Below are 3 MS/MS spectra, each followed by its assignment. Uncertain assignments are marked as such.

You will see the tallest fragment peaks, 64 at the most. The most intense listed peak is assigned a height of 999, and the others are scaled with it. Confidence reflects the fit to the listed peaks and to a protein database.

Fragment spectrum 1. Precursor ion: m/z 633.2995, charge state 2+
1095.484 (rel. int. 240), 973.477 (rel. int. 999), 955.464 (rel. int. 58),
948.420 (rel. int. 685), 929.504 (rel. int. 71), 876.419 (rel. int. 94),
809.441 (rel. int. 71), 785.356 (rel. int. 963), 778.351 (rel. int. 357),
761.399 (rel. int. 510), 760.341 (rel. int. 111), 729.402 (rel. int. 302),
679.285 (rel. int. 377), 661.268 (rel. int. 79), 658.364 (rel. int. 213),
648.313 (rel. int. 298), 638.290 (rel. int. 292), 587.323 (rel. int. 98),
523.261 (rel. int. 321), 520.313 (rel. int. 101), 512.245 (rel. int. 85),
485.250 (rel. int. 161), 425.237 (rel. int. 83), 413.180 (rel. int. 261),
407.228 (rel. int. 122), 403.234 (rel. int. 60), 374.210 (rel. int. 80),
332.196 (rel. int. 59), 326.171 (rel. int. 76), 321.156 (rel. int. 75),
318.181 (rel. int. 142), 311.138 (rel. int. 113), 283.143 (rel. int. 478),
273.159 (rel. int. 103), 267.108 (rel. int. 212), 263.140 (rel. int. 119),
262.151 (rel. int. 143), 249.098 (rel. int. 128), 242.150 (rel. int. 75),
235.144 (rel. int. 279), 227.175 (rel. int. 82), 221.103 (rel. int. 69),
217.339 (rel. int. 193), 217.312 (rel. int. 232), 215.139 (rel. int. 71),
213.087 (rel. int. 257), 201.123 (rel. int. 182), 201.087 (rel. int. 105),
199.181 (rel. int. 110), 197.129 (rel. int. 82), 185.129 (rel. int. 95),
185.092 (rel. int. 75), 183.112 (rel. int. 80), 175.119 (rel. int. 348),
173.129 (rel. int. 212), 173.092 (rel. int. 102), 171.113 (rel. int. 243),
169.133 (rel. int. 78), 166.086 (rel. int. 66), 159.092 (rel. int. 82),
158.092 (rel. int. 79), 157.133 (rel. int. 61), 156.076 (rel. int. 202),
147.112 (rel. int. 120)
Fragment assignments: 175.119 = y1, 523.261 = y4, 638.290 = y5, 785.356 = y6, 948.420 = y7, 1095.484 = y8, 171.113 = b2, 318.181 = b3, 158.092 = y1-NH3, 311.138 = y5-NH3^2
Top hit: GLFYFDNSFR
Match probability: 0.99
Other contenders: nothing close

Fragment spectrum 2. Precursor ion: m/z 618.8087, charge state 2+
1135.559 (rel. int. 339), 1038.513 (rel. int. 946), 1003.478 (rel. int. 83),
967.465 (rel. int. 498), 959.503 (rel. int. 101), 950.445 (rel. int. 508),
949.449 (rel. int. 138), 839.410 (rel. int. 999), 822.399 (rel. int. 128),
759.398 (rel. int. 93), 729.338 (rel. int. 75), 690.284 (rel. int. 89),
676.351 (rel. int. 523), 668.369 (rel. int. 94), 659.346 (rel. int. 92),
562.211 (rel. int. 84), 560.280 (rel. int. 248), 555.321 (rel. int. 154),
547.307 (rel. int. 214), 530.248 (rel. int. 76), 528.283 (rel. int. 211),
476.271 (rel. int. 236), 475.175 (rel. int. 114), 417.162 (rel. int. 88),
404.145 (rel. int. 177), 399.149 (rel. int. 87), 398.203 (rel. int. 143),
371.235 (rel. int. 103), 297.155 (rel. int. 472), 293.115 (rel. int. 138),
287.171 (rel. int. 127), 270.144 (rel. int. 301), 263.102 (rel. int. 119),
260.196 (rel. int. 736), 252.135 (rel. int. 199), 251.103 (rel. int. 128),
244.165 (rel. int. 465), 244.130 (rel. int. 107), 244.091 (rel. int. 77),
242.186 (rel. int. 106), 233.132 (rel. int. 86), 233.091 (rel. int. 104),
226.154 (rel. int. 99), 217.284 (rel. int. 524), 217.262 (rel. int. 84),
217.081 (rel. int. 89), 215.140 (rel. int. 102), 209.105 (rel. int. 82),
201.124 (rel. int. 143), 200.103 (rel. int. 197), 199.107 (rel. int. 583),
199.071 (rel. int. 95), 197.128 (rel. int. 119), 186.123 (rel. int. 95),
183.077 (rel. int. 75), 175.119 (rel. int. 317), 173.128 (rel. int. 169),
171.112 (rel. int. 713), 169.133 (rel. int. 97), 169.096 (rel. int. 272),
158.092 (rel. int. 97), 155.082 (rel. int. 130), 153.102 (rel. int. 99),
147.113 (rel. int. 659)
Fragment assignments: no ion series assigned
Top hit: no reliable match

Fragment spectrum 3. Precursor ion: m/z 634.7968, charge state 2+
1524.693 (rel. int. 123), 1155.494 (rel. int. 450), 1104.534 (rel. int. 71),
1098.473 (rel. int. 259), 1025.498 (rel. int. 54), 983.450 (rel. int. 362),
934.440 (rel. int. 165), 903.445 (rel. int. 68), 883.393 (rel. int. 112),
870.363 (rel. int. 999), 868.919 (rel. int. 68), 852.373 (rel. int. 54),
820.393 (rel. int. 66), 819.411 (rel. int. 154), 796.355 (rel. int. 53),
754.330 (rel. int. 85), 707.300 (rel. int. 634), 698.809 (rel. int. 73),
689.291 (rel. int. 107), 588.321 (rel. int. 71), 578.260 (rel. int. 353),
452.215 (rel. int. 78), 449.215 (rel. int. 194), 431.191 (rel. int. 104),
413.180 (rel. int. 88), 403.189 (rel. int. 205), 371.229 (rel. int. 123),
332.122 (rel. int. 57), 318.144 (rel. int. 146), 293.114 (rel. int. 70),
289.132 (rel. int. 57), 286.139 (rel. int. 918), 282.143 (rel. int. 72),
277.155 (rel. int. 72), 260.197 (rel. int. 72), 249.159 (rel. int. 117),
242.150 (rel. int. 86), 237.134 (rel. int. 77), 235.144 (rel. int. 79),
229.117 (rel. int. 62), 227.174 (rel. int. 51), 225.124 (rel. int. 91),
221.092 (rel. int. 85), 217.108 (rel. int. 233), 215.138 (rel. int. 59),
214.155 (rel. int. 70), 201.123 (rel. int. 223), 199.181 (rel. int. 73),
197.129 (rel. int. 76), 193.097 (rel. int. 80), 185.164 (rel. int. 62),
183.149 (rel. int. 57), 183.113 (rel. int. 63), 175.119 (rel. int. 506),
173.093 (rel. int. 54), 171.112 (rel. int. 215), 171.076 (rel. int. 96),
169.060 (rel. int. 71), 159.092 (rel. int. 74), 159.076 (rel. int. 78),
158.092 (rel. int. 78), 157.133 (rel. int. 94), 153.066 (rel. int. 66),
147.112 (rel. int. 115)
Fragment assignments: 175.119 = y1, 449.215 = y3, 578.260 = y4, 707.300 = y5, 870.363 = y6, 983.450 = y7, 1098.473 = y8, 1155.494 = y9, 171.112 = b2, 286.139 = b3, 158.092 = y1-NH3, 289.132 = y2-NH3, 689.291 = y5-H2O, 201.123 = internal-DL-CO, 229.117 = internal-DL, 249.159 = internal-LY-CO, 277.155 = internal-LY, 293.114 = internal-YE
Top hit: LGDLYEEE(me)MR
Match probability: 0.85
Other contenders: other - 0.15

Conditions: The biological source of the sample is Homo sapiens. The study tests a T2A self-cleaving peptide and a non-cleavable mutant as matched controls for TurboID proximity labeling, so that the protein of interest is present in both experimental and control setups. It is applied to find interactors of the glucocorticoid receptor and the SARS-CoV-2 nucleocapsid and NSP7 proteins in doxycycline-inducible human cells. Digestion enzyme: trypsin. The measurements were made on Q Exactive HF. Processing: isotope clusters collapsed and converted to charge 1; other peaks left as measured.